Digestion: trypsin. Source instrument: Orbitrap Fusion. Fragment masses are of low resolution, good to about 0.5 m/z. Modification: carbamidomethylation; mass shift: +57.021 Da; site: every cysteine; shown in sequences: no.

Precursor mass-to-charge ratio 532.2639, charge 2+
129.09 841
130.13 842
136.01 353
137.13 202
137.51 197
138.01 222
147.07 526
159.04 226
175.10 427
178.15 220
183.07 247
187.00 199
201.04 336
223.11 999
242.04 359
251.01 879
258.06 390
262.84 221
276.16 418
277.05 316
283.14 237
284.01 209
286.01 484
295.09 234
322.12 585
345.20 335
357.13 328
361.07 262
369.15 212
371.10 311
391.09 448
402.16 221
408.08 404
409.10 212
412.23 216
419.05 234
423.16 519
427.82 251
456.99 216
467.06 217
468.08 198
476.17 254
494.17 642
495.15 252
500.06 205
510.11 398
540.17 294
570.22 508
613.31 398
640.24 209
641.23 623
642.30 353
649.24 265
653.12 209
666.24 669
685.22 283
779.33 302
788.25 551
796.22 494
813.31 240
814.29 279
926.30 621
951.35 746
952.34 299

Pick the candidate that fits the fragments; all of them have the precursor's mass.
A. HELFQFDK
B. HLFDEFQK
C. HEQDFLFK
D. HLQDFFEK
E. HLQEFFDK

The answer is HLQDFFEK, option D. Matches among the b and y ions: 4 for A, 8 for B, 3 for C, 12 for D and 7 for E.

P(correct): 0.99
Matched peaks: 223.11 a2, 251.01 b2, 494.17 b4, 641.23 b5, 926.30 y7, 788.25 b6, 147.07 y1, 423.16 y3, 570.22 y4, 276.16 y2, 685.22 y5, 361.07 b3-H2O, 476.17 b4-H2O, 495.15 b4 iso1, 813.31 y6